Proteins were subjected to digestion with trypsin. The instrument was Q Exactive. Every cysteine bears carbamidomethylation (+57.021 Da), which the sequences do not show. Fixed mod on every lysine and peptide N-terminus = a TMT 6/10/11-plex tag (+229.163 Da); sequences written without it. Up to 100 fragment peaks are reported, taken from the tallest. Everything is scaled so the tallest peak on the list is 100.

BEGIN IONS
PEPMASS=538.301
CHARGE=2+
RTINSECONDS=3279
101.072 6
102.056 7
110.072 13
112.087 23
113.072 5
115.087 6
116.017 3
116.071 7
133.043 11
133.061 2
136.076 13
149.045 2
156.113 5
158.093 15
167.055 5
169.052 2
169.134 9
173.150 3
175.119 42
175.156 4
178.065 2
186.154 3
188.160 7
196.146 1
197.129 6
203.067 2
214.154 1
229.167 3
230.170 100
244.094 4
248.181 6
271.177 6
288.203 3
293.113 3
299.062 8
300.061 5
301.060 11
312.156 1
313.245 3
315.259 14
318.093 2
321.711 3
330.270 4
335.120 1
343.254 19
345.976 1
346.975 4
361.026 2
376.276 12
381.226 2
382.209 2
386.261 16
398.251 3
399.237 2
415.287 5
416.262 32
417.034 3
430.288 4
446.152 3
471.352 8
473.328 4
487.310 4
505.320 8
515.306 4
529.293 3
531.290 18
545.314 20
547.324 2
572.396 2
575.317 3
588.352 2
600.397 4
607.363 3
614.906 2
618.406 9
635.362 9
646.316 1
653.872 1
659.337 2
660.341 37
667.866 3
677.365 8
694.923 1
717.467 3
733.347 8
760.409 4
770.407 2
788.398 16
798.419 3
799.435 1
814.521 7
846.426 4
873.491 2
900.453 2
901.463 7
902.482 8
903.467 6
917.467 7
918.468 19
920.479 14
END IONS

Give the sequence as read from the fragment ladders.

The precursor, m/z 538.301 with charge state 2+, has neutral mass 1074.587 Da.

Reading from the C-terminal end, the y series starts at water plus a proton (19.018):
y1 175.119: +156.101 = R
y2 288.203: +113.084 = L/I
y3 416.262: +128.059 = Q
y4 531.290: +115.028 = D
y5 646.316: +115.026 = D
y6 733.347: +87.031 = S
Difference between MH+ and the last y ion: 342.25 = L/I with the terminal +229.16

Beginning at a proton (1.007), read the b ions from the N-terminus:
b1 343.254: +342.247 = L/I with the terminal +229.16
b2 430.288: +87.034 = S
b3 545.314: +115.026 = D
b4 660.341: +115.027 = D
b5 788.398: +128.057 = Q
The last b ion falls 269.19 short of MH+ minus water, which corresponds to a gap (could be L/I + R, in either order)

The peptide in the match is ISDDQLR, at 1074.587 Da by calculation. The mass differences alone cannot distinguish L from I.

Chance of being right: 99%
Peaks accounted for:
y1+	175.12
y2+	288.20
y3+	416.26
y4+	531.29
y5+	646.32
y6+	733.35
b1+	343.25
b2+	430.29
b3+	545.31
b4+	660.34
b5+	788.40
y1-NH3+	158.09
y2-NH3+	271.18
y3-H2O+	398.25
y3-NH3+	399.24
a1+	315.26
a5+	760.41
prec-H2O++	529.29
int. SDD	318.09
int. SDDQ	446.15
immonium Q	101.07
immonium R-NH3	112.09
tag ion	230.17